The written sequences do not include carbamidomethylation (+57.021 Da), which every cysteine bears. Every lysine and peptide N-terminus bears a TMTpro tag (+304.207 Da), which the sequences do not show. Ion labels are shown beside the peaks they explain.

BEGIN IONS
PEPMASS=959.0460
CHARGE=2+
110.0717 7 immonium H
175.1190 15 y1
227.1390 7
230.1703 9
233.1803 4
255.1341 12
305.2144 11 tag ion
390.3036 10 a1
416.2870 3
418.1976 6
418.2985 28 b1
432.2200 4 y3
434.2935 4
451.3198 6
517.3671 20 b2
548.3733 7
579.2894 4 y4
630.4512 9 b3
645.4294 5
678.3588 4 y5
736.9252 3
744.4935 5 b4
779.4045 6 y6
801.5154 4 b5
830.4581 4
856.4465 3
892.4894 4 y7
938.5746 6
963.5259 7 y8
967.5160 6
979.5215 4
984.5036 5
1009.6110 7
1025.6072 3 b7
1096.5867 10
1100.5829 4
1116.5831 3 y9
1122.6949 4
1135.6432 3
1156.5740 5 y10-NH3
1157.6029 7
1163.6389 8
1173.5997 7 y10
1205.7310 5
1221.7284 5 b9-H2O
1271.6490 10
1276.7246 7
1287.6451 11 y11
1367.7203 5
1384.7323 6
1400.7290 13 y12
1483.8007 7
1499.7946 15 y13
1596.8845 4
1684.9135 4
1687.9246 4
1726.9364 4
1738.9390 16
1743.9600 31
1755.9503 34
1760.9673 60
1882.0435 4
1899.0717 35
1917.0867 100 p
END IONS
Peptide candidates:
- LVINGH(+15.99)AITVFQER: 55%

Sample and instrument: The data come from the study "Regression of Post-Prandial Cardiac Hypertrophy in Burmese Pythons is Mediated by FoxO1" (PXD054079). Species: Python bivittatus. Enzyme: trypsin. Spectra were acquired on Q Exactive HF-X. Note that fragments of known charge are reported as if singly charged.